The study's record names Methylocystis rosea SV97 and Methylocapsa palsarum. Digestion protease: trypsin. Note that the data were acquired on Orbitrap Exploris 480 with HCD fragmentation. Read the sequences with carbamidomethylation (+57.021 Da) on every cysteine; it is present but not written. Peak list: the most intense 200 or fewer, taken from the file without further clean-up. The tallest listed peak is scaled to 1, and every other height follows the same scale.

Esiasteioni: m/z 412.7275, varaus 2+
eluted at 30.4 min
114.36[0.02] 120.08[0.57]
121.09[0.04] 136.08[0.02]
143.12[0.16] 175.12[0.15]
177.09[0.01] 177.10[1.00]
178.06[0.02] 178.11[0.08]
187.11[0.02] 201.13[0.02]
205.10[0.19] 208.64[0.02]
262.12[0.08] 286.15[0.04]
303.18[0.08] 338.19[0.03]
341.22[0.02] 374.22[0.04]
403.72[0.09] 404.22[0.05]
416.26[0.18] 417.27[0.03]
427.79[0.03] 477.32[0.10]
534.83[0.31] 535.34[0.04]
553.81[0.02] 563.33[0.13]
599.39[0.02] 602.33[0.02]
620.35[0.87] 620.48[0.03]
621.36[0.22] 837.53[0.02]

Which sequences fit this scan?
GFGFLQR
Assignment confidence: 95%

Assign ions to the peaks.
* 177.10 = a2
* 620.35 = y5
* 120.08 = imm. F
* 621.36 = y5 isotope
* 205.10 = b2
* 416.26 = y3
* 175.12 = y1
* 563.33 = y4
* 403.72 = prec-H2O 2+
* 262.12 = b3
* 303.18 = y2
* 178.11 = a2 isotope
* 404.22 = prec-H2O 2+ isotope
* 286.15 = y2-NH3
* 121.09 = imm. F isotope
* 417.27 = y3 isotope

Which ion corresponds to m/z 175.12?
Peak at m/z 175.12, assigned y1: the last residue (R), charge 1+.

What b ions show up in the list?
b2 and b3.

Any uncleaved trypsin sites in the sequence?
Count: 0.